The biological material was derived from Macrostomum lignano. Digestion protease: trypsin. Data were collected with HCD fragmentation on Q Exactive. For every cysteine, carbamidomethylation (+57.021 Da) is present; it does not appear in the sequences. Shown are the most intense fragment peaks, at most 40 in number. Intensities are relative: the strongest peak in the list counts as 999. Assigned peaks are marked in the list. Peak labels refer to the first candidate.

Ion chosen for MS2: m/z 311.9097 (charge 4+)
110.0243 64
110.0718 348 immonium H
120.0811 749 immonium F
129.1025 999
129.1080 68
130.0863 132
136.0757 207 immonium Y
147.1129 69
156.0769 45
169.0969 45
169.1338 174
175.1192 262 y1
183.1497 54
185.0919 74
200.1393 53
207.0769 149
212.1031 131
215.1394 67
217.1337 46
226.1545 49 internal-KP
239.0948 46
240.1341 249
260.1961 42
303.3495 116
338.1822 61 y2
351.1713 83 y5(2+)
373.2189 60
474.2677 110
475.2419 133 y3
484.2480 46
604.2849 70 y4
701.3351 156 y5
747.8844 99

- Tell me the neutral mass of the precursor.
  Taking the proton mass 1.00728 off the m/z and then multiplying by 4 gives 1243.610 Da.

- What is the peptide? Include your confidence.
  NGPFKPEHYR, 99%